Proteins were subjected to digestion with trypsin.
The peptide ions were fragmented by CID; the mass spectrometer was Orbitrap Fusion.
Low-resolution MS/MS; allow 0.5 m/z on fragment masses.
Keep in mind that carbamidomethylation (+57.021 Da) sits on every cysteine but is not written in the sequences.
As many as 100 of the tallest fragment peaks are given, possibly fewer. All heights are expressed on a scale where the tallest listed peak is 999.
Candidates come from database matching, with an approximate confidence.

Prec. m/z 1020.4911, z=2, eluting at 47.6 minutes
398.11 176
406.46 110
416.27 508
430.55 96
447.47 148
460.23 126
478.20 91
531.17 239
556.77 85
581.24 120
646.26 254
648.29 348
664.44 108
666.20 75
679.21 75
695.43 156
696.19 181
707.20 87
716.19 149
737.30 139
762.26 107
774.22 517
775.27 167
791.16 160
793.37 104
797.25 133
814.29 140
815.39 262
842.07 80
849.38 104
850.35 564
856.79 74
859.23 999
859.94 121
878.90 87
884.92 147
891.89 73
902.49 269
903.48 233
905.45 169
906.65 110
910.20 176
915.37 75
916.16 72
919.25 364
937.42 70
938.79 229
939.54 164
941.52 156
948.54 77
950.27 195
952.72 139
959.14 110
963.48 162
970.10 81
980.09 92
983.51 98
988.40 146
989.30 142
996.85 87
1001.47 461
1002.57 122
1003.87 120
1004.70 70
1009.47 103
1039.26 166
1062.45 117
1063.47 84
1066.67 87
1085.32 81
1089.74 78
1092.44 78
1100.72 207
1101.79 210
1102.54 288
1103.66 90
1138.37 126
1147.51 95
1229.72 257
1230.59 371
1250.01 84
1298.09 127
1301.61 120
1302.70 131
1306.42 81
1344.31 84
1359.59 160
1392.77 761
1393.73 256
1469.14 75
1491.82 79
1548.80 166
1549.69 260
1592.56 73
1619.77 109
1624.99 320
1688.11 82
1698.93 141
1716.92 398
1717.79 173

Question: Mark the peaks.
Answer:
416.27: y4
531.17: y5 or b5-H2O
646.26: y6
648.29: b6
774.22: y7
775.27: y7 M+1
793.37: b7-H2O
859.23: y16++
902.49: y8
983.51: y9-H2O
1001.47: y9
1002.57: y9 M+1
1100.72: y10
1229.72: y11
1392.77: y12
1393.73: y12 M+1
1548.80: y14
1619.77: y15
1624.99: b14
1698.93: y16-H2O
1716.92: y16
1717.79: y16 M+1

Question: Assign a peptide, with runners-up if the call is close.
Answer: {"YCPAGVYEVVKQDDGSPR": "firm"}

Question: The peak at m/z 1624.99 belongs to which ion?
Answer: That peak, m/z 1624.99, is b14: the first 14 residues (YCPAGVYEVVKQDD), charge 1+.

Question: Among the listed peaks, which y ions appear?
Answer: y4, y6, y7, y8, y9, y10, y11, y12, y14, y15 and y16.

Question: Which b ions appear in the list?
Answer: b6 and b14.